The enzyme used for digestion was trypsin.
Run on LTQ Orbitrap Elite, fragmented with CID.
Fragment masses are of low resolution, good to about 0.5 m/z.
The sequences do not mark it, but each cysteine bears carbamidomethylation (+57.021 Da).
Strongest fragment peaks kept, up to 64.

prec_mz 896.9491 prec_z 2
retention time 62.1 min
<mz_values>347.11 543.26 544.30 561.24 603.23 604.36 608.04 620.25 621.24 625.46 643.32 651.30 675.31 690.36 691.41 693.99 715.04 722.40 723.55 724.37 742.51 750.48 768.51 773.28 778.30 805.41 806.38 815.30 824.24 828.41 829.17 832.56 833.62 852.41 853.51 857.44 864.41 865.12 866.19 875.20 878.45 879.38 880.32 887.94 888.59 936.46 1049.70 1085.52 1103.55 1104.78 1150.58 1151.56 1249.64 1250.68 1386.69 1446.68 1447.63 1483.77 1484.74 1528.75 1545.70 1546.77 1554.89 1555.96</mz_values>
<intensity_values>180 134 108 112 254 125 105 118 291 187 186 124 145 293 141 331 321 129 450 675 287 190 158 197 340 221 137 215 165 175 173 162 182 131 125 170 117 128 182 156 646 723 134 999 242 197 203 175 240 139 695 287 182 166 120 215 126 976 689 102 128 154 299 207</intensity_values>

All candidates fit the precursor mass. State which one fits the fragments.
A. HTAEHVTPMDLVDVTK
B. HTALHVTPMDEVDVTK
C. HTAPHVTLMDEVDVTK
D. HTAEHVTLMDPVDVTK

Candidate C. Compare the matched b and y ions: 13 for A, 17 for B, 25 for C and 13 for D.

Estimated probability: 0.99
Peak identities: 347.11 y3; 561.24 y5; 690.36 y6; 805.41 y7; 936.46 y8; 1150.58 y10; 1249.64 y11; 1386.69 y12; 693.99 y12++; 1483.77 y13; 742.51 y13++; 1554.89 y14; 778.30 y14++; 828.41 y15++; 643.32 b6; 857.44 b8; 1103.55 b10; 1446.68 b13; 1545.70 b14; 1085.52 b10-H2O; 625.46 y11++ or b6-H2O; 887.94 prec-H2O++; 691.41 y6 iso1; 806.38 y7 iso1; 1151.56 y10 iso1; 1250.68 y11 iso1; 1447.63 b13 iso1; 1484.74 y13 iso1; 1546.77 b14 iso1; 1555.96 y14 iso1